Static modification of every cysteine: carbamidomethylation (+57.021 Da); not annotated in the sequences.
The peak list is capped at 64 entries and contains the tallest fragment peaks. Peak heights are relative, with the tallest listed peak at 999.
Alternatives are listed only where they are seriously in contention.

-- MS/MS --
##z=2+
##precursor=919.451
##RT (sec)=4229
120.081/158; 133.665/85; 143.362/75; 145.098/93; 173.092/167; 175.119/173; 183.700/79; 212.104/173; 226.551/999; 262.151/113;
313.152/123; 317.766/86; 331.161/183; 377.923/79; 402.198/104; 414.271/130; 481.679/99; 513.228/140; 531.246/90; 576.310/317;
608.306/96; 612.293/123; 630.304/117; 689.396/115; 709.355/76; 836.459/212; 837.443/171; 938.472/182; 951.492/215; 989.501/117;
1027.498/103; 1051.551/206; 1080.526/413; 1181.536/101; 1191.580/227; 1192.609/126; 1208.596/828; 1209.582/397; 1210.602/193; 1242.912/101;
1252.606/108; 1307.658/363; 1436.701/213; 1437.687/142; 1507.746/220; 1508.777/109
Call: ATGTAEVQEDFISNLSR
Conf.: very high, 99%
Elemental formula: C77H124N22O30
Calculated mass: 1836.8854 Da
Matched intensity: 56%
Backbone bonds with an ion: 12 of 16
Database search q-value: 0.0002
Source protein: Coatomer subunit beta (FOMPIDRAFT_1159068, S8FZ77)
Position in protein: 704-720
Matched peaks:
y10	1208.596
y9	1080.526
y11	1307.658
y5	576.310
y10-NH3	1191.580
y13	1507.746
y8	951.492
y12	1436.701
y7	836.459
b4	331.161
y1	175.119
b3-H2O	212.104
b2	173.092
F immonium	120.081
b6-H2O	513.228
b4-H2O	313.152
b7-H2O	612.293
b7	630.304
y6	689.396
y2	262.151
b5	402.198
a2	145.098
b6	531.246

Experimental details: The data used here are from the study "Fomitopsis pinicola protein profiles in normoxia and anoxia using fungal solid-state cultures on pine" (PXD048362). Sample species: Fomitopsis pinicola. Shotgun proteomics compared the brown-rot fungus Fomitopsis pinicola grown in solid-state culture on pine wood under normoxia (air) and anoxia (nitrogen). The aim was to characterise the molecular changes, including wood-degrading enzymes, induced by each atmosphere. Digestion protease: trypsin. MS/MS acquired on Orbitrap Exploris 480.